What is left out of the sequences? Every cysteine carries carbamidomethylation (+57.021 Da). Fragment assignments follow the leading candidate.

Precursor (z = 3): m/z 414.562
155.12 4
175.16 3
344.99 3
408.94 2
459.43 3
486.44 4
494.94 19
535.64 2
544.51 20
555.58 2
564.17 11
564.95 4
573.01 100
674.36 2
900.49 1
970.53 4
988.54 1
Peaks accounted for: y1 = 175.16, y5 = 674.36, y7++ = 459.43, y8 = 988.54, y8++ = 494.94, y9++ = 544.51, y10++ = 573.01, b2 = 155.12, y8-H2O = 970.53, y10-H2O++ or y10-NH3++ = 564.17, precursor-H2O+++ = 408.94
Peptide call: PGVASRKNQER
Confidence in the match: very high, 99%
Next best: none
Calculated monoisotopic mass: 1240.6636 Da | Matched intensity: 91% | Backbone bonds with an ion: 6 of 10 | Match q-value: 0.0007 | Source protein: Aspartate--tRNA ligase, cytoplasmic (DARS1, A0A6J0SJV2) | Measured neutral mass: 1240.664 Da | Residues the ladder does not order: S5-R6, K7-E10

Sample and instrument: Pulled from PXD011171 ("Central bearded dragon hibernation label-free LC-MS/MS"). The material is from Pogona vitticeps. The study profiles transcriptome and proteome changes across the hibernation season in a reptile, the central bearded dragon. Brain, heart and skeletal muscle were taken from three male animals per time point; proteomics compared late hibernation with 2 months post-arousal using label-free quantification. The peptides result from digestion with trypsin. Instrument of acquisition: Orbitrap Fusion Lumos. Fragment masses are of low resolution, good to about 0.5 m/z.